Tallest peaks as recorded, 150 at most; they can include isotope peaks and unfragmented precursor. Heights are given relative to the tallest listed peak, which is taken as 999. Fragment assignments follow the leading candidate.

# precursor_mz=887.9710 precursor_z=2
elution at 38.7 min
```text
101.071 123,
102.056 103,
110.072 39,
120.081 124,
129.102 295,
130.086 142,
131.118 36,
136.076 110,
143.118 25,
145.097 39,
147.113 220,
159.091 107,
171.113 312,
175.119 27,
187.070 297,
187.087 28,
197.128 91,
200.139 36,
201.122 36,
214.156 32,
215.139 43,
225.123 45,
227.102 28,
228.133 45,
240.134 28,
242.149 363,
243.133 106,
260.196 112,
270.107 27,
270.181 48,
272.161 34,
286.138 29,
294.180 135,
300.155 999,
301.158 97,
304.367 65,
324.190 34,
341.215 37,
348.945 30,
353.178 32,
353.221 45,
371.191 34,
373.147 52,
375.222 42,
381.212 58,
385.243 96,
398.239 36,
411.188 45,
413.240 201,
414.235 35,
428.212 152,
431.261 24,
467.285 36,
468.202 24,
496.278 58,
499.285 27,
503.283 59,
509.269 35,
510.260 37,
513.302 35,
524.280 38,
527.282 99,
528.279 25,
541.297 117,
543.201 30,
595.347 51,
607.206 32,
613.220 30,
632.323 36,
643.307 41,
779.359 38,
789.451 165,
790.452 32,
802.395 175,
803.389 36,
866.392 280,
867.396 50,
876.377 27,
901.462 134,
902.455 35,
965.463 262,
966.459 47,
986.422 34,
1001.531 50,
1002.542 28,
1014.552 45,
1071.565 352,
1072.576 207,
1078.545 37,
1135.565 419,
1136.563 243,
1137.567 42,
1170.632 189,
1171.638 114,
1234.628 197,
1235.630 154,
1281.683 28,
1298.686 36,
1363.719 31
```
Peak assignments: y1 147.113, y2 260.196, y3 375.222, y4 503.283, y5 632.323, y6 779.359, y10 1135.565, y11 1234.628, b2 171.113, b3 300.155, b4 413.240, b5 541.297, y1-H2O 129.102, y1-NH3 130.086, y10-CH4SO 1071.565, y11-CH4SO 1170.632, y12-CH4SO 1298.686, a2 143.118, a3 272.161, a4 385.243, a5 513.302, internal-IVG 270.181, internal-ELQ 371.191, internal-GELQ 428.212, immonium Q 101.071, immonium E 102.056, b3 isotope 301.158, y10-CH4SO isotope 1072.576, y10 isotope 1136.563, y10 2nd isotope 1137.567, y11-CH4SO isotope 1171.638, y11 isotope 1235.630
Likeliest peptide: IGELQVSIVGM[Oxidation]EQDLK [90%]
Modified residues: oxidation on M11
Formula: C76H131N19O27S
Share of listed intensity explained: 54%
Bonds covered: 11 of 15
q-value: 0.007
Observed mass: 1773.927 Da
Residues whose order the peaks leave open: I1-G2, S7-G10

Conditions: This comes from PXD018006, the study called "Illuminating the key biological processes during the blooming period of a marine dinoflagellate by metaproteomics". The sample analysed here came from Prorocentrum donghaiense. Trypsin digestion, Strata-X C18 desalting, high-pH reversed-phase fractionation into 10 fractions, each analysed twice by nano-LC-MS/MS on a Q Exactive HF, data-dependent top-30 acquisition, label-free. Conditions of this sample: material: cells (field phytoplankton); setting: coastal sea, dinoflagellate bloom area; extract: tryptic peptides, high-pH reversed-phase fraction. Enzyme used for proteolysis: trypsin. Recorded with HCD fragmentation (instrument: Q Exactive HF).